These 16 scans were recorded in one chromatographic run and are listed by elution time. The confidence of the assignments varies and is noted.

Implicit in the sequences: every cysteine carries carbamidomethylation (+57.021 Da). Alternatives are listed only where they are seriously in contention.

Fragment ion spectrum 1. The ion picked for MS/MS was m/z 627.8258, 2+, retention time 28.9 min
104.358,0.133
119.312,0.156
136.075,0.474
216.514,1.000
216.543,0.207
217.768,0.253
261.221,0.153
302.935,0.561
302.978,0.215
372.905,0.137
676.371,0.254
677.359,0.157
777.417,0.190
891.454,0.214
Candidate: LSYNTASNKTR - highly likely, 90%
Peak assignments: 136.08 imm. Y, 676.37 y6+, 777.42 y7+, 891.45 y8+

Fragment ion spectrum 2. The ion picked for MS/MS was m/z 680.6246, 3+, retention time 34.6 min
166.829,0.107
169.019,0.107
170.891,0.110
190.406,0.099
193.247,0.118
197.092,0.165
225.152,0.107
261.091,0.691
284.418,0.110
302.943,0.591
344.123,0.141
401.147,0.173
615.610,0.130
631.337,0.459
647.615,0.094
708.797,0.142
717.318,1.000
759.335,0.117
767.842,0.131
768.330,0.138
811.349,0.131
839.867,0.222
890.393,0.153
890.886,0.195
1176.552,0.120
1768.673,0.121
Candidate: [+42.0106]-AM[+15.9949]TGSTPCSSMSNHTKER - highly likely, 90%
Peak assignments: 197.09 b2-CH4SO+, 261.09 b2+, 401.15 b4-H2O+, 717.32 y12++, 759.34 y13-NH3++, 767.84 y13++, 839.87 y15++, 890.39 y16++, 890.89 y16++ 13C, 1176.55 y10+

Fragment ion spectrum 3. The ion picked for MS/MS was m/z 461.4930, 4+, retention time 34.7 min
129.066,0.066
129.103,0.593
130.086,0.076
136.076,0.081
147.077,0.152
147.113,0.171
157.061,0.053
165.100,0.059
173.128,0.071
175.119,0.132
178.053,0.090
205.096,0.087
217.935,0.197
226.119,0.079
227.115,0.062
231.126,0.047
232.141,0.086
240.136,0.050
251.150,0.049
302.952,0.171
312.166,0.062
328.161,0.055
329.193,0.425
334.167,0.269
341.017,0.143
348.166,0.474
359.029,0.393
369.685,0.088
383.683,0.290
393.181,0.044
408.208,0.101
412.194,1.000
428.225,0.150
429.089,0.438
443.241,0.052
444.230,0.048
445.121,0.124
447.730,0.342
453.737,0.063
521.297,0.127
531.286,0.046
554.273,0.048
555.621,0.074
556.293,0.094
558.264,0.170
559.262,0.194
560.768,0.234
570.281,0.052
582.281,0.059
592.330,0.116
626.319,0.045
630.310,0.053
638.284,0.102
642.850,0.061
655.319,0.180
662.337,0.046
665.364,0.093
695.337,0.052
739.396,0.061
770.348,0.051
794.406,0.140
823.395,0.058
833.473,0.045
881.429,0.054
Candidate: SRPSMANEKHLALSSSK - highly likely, 90%
Peak assignments: 129.10 y1-H2O+, 130.09 y1-NH3+, 147.11 y1+, 227.12 b2-NH3+, 408.21 y4+, 428.23 b4+, 521.30 y5+, 559.26 b5+, 560.77 b10-H2O++, 592.33 y6+, 626.32 b11++, 630.31 b6+, 642.85 y12++

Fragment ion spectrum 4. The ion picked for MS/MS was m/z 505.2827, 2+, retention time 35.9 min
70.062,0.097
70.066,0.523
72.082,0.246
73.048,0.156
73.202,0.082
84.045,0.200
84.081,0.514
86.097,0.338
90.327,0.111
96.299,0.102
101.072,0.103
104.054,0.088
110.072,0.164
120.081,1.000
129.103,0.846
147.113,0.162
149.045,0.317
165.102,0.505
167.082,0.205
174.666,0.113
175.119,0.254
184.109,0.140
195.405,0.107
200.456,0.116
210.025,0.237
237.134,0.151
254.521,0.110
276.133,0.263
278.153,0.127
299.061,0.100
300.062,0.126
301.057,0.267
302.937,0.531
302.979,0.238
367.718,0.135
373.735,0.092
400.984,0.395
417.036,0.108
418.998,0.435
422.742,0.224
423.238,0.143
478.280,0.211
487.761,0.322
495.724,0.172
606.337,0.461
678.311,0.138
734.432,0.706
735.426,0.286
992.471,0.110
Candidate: FQKQFGVR - highly likely, 95%
Peak assignments: 72.08 imm. V, 84.05 imm. Q-NH3, 84.08 imm. K-NH3, 101.07 imm. Q, 120.08 imm. F, 175.12 y1+, 276.13 b2+, 367.72 y6++, 423.24 y7-NH3++, 478.28 y4+, 606.34 y5+, 734.43 y6+

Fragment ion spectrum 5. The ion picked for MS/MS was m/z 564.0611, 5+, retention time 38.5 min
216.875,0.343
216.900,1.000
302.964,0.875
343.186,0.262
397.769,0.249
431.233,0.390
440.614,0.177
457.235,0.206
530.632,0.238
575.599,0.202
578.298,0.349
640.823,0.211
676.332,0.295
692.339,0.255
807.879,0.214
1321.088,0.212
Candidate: ISEKRKEYMDACGEANNQNFQQR - about even, 60%
Peak assignments: 431.23 y3+, 578.30 y4+, 640.82 b10++, 676.33 b11++, 692.34 y5+

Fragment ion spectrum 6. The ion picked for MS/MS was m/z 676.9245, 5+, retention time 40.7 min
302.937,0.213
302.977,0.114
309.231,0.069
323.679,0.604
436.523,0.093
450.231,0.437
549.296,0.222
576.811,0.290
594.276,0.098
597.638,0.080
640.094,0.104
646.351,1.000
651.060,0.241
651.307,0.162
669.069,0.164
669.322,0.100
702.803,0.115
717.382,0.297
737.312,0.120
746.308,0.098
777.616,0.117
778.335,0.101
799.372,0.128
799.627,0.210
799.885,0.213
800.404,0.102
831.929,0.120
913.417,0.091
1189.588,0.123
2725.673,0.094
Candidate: SVSHENKEQDSYSVESEKKPEVM[+15.9949]APVSSTR - highly likely, 90%
Peak assignments: 323.68 y6++, 450.23 y4+, 549.30 y5+, 597.64 y16+++, 646.35 y6+, 702.80 b12++, 717.38 y7+, 737.31 b13-H2O++, 746.31 b13++, 1189.59 y11+

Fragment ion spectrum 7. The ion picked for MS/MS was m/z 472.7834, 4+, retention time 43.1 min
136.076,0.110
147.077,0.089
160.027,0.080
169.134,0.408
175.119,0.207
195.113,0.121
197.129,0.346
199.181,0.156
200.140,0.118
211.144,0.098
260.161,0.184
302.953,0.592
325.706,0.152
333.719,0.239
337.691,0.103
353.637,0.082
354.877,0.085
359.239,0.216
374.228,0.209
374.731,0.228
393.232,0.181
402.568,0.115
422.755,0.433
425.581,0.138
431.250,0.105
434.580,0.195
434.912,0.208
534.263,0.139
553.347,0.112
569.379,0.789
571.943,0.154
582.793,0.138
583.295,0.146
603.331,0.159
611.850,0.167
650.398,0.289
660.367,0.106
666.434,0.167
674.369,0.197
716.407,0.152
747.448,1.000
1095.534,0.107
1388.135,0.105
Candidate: QLRNEKDKPLPPLLAR - highly likely, 90%
Peak assignments: 175.12 y1+, 333.72 y6++, 359.24 y3+, 569.38 y5+, 603.33 b10-NH3++, 611.85 b10++, 660.37 b11++, 666.43 y6+

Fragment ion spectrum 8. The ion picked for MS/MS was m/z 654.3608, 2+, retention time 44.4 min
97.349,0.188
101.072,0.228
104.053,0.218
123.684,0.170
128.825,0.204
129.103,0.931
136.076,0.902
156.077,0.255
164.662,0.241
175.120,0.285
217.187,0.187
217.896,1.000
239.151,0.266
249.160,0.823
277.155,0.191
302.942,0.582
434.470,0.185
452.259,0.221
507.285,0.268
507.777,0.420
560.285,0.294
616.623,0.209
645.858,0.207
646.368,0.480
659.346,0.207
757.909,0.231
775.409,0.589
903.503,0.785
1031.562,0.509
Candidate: YLQKEMQVIR - almost certain, 99%
Peak assignments: 101.07 imm. Q, 104.05 imm. M, 136.08 imm. Y, 175.12 y1+, 249.16 a2+, 277.16 b2+, 452.26 y7++, 507.29 y8-H2O++, 507.78 y8-NH3++, 646.37 y5+, 775.41 y6+, 903.50 y7+, 1031.56 y8+

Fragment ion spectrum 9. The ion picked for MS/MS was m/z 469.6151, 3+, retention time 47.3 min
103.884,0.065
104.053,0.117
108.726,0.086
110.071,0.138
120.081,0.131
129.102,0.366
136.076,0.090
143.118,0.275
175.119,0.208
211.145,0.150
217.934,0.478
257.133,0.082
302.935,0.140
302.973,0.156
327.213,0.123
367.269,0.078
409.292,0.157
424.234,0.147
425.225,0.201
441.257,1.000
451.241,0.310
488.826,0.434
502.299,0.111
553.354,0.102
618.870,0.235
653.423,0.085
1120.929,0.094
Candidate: GLMEPLLPPKRR - highly likely, 90%
Peak assignments: 104.05 imm. M, 143.12 a2+, 175.12 y1+, 327.21 y5++, 488.83 y8++, 553.35 y9++, 618.87 y10++, 653.42 y5+

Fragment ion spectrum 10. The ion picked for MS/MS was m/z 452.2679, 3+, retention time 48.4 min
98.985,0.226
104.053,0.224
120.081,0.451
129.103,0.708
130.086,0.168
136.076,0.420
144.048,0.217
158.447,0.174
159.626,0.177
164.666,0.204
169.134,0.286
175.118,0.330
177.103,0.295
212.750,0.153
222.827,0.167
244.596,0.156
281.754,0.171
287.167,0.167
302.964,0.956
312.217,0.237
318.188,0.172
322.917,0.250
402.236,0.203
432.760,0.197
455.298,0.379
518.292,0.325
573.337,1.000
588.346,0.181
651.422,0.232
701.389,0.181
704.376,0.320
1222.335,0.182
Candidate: KVVQPVMPTSLR - highly likely, 90%
Peak assignments: 104.05 imm. M, 175.12 y1+, 287.17 y5++, 455.30 b4+, 573.34 y5+, 651.42 b6+, 704.38 y6+

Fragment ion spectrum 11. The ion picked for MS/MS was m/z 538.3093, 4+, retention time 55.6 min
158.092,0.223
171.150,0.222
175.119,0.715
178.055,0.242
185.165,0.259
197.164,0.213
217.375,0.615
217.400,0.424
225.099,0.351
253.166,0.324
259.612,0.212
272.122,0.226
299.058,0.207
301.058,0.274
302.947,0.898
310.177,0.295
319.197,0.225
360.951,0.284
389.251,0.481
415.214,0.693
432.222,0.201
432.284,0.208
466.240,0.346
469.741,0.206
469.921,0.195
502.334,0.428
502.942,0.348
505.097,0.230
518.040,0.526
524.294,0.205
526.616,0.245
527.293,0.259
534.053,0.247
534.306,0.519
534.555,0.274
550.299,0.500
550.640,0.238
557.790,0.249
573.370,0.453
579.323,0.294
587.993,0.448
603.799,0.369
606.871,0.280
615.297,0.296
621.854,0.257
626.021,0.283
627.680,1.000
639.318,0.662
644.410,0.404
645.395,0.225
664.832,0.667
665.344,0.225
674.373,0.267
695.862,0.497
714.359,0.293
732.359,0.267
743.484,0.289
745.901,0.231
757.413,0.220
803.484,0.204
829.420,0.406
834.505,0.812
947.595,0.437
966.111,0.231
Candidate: IRPNREGDREAIVAALLTR - almost certain, 99%
Peak assignments: 158.09 y1-NH3+, 175.12 y1+, 253.17 b2-NH3+, 319.20 b5++, 389.25 y3+, 432.22 b11+++, 469.74 b8++, 469.92 b12+++, 502.33 y4+, 502.94 b13+++, 526.62 b14+++, 534.05 prec-NH3++++, 534.31 prec-NH3++++ 13C, 534.56 prec-NH3++++ 13C2, 550.30 b15+++, 573.37 y5+, 587.99 b16+++, 603.80 b10-NH3++, 606.87 y11++, 627.68 y17+++, 639.32 b11-NH3++, 644.41 y6+, 695.86 b12-NH3++, 743.48 y7+, 757.41 y14++

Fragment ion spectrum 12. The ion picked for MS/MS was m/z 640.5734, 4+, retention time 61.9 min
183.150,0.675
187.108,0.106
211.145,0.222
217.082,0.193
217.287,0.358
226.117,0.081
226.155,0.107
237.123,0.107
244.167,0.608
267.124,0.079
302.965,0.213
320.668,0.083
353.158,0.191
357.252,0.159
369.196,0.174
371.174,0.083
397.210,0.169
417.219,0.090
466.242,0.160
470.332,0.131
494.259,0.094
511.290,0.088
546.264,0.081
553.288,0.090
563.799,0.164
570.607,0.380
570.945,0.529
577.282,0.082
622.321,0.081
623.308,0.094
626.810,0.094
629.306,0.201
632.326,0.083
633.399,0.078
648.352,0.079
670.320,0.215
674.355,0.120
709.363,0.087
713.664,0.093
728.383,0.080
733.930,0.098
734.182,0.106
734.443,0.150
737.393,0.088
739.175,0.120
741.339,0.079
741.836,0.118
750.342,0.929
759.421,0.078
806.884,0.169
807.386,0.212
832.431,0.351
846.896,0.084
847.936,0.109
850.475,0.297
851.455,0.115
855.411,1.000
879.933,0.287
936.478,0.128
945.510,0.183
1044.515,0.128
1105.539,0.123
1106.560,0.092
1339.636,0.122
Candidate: DKPVAEPIPICSFCLGTKEQNR - almost certain, 99%
Peak assignments: 183.15 int PI-CO, 211.15 int PI, 226.12 b2-H2O+, 226.16 int KP, 320.67 b6++, 369.20 b7++, 371.17 int PIC, 397.21 int PVAE, 417.22 y3+, 494.26 b5-NH3+, 511.29 b5+, 546.26 y4+, 570.61 y14+++, 570.95 y14+++ 13C, 622.32 b6-H2O+, 623.31 b6-NH3+, 626.81 y10++, 670.32 y11++, 674.36 y5+, 737.39 b7+, 741.34 y12-H2O++, 741.84 y12-NH3++, 750.34 y12++, 806.88 y13++, 807.39 y13++ 13C, 832.43 y7+, 846.90 y14-NH3++, 850.48 b8+, 855.41 y14++, 945.51 y8+, 1105.54 y9+, 1339.64 y11+

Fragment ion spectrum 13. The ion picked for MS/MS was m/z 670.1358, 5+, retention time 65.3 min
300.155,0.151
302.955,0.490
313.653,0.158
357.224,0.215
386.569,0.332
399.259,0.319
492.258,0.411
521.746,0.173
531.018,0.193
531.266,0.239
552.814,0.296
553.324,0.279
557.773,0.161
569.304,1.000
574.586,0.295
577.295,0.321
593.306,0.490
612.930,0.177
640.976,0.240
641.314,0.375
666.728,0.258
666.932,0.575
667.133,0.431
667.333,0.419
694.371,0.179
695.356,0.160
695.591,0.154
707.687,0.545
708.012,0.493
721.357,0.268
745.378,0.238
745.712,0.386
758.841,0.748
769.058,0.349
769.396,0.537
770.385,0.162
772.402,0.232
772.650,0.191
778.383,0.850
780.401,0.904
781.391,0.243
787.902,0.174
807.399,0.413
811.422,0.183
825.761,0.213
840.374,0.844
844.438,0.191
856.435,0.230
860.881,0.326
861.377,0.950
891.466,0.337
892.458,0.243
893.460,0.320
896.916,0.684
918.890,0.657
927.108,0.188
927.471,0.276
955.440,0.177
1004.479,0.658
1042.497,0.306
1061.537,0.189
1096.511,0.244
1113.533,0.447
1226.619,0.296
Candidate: SLRPDPNFDALISKIYPSREEYEAHQDR - about even, 55%; alternatively SLRPDPNFDALISKIYPSRDEYEAHQER - less likely, 35%
Another sequence also explains some of the peaks.
Peak assignments (top candidate): 300.16 int DAL, 313.65 y5++, 357.22 b3+, 521.75 b9++, 569.30 b5+, 640.98 y15+++, 641.31 y15+++ 13C, 666.73 prec-NH3^5, 666.93 prec-NH3^5 13C, 667.13 prec-NH3^5 13C2, 667.33 prec-NH3^5 13C3, 707.69 y17+++, 745.38 y18+++, 745.71 y18+++ 13C, 758.84 y12++, 769.06 y19+++, 769.40 b14-NH3++, 780.40 b7+, 807.40 y20+++, 840.37 y13++, 896.92 y14++, 927.47 b8+, 1004.48 y16++, 1042.50 b9+, 1096.51 b10-NH3+, 1113.53 b10+, 1226.62 b11+

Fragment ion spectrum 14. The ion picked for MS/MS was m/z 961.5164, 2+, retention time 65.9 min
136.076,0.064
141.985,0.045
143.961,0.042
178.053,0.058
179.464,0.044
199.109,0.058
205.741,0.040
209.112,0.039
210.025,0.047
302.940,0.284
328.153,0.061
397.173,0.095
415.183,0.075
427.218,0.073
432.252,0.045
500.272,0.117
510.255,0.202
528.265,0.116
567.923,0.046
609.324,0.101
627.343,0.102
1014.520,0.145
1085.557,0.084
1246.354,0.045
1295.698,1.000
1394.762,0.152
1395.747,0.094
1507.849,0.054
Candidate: TPESIVPIAPELQPSTSR - highly likely, 90%
Peak assignments: 199.11 b2+, 328.15 b3+, 397.17 b4-H2O+, 415.18 b4+, 427.22 int PESI, 500.27 a5+, 510.26 b5-H2O+, 528.27 b5+, 609.32 b6-H2O+, 627.34 b6+, 1014.52 y9+, 1085.56 y10+, 1295.70 y12+, 1394.76 y13+, 1507.85 y14+

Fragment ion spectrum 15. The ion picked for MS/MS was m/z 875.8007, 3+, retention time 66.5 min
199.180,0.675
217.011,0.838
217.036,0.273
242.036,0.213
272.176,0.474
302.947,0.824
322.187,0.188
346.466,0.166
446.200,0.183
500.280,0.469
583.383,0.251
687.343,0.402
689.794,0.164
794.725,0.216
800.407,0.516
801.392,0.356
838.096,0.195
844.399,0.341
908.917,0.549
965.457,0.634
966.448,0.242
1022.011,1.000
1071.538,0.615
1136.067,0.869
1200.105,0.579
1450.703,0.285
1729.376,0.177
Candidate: IIKEVLLEAQDMAVRDHNVEFR - highly likely, 90%
Peak assignments: 199.18 a2+, 322.19 y2+, 583.38 b5+, 687.34 y11++, 800.41 y20+++, 801.39 y6+, 838.10 y21+++, 844.40 y14++, 908.92 y15++, 965.46 y16++, 1022.01 y17++, 1071.54 y18++, 1136.07 y19++, 1200.11 y20++

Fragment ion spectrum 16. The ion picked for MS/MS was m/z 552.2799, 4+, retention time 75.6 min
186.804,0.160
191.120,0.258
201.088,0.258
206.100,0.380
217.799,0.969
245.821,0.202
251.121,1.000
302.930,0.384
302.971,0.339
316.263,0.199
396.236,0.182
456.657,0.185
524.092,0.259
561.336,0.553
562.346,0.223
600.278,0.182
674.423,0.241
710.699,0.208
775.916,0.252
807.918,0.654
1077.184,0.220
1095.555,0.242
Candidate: MFAEIMM[+15.9949]KIEEYISKQAK - less likely, 35%; alternatively MFAEIM[+15.9949]MKIEEYISKQAK - less likely, 25%
The doubt is over which residue is modified.
Peak assignments (top candidate): 251.12 a2+, 561.34 y5+, 674.42 y6+, 775.92 y13-CH4SO++, 807.92 y13++, 1095.56 y9+

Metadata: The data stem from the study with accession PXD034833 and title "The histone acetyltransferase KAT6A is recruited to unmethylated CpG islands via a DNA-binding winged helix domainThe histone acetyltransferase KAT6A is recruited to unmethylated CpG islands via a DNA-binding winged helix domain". Source species: Homo sapiens. Affinity purification–mass spectrometry to identify interaction partners of the histone acetyltransferase KAT6A. FLAG-HA-tagged wild-type KAT6A, a winged helix WH1 KQ-AA DNA-binding mutant and a FLAG-HA-GFP control were stably expressed in HEK293 cells and immunoprecipitated, in biological triplicates. Whole cell NP-40 extracts; FLAG M2 agarose immunoprecipitation; on-bead trypsin digestion after reduction/alkylation; nanoLC C18 25 cm, 50-min gradient; Q Exactive HF data-dependent top10 acquisition, label free. Sample details: strain: HEK293; material: cells; extract: FLAG immunoprecipitation. The peptides come from proteins digested with trypsin. Precursors were fragmented using HCD; instrument: Q Exactive HF.